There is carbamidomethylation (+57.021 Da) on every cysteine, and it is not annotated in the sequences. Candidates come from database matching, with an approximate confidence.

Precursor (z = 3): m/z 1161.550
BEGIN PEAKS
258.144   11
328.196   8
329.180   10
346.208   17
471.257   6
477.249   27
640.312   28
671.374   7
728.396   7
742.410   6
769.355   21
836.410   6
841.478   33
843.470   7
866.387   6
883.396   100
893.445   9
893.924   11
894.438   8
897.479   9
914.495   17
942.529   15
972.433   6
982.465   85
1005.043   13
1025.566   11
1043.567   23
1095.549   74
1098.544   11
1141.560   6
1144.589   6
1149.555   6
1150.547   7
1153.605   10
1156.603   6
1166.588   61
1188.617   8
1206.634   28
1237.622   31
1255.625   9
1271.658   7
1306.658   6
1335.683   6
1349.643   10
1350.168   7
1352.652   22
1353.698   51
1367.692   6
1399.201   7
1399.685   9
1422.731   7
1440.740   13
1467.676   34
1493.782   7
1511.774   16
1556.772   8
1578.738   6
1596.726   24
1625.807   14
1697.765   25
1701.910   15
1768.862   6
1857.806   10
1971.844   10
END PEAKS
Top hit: SLGLGDKGITTYFSANCTEDDAALVNEYMQAK
Confidence in the match: fairly confident, 90%
Other possibilities: none
Formula: C149H232N38O54S2
Calculated monoisotopic mass: 3481.6018 Da
Matched intensity: 77%
Backbone bonds with an ion: 24 of 31
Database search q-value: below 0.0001
Taxon: Nasonia vitripennis
Peaks accounted for:
BEGIN PEAKS
258.144   11 [b3]
328.196   8 [y3-H2O]
329.180   10 [y3-NH3]
346.208   17 [y3]
471.257   6 [unknown]
477.249   27 [y4]
640.312   28 [y5]
671.374   7 [b7]
728.396   7 [b8]
742.410   6 [unknown]
769.355   21 [y6]
836.410   6 [unknown]
841.478   33 [b9]
843.470   7 [unknown]
866.387   6 [unknown]
883.396   100 [y7]
893.445   9 [unknown]
893.924   11 [unknown]
894.438   8 [unknown]
897.479   9 [unknown]
914.495   17 [unknown]
942.529   15 [b10]
972.433   6 [unknown]
982.465   85 [y8]
1005.043   13 [unknown]
1025.566   11 [b11-H2O]
1043.567   23 [b11]
1095.549   74 [y9]
1098.544   11 [unknown]
1141.560   6 [unknown]
1144.589   6 [unknown]
1149.555   6 [y10-NH3]
1150.547   7 [unknown]
1153.605   10 [unknown]
1156.603   6 [unknown]
1166.588   61 [y10]
1188.617   8 [b12-H2O]
1206.634   28 [b12]
1237.622   31 [y11]
1255.625   9 [unknown]
1271.658   7 [unknown]
1306.658   6 [unknown]
1335.683   6 [b13-H2O]
1349.643   10 [unknown]
1350.168   7 [unknown]
1352.652   22 [y12]
1353.698   51 [b13]
1367.692   6 [unknown]
1399.201   7 [unknown]
1399.685   9 [unknown]
1422.731   7 [b14-H2O]
1440.740   13 [b14]
1467.676   34 [y13]
1493.782   7 [unknown]
1511.774   16 [b15]
1556.772   8 [unknown]
1578.738   6 [unknown]
1596.726   24 [y14]
1625.807   14 [b16]
1697.765   25 [y15]
1701.910   15 [unknown]
1768.862   6 [unknown]
1857.806   10 [y16]
1971.844   10 [y17]
END PEAKS

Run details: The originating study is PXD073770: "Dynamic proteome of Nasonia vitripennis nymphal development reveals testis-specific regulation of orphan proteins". The sample under study is from Nasonia vitripennis. Protease for the digest: trypsin. Instrument of acquisition: Q Exactive HF.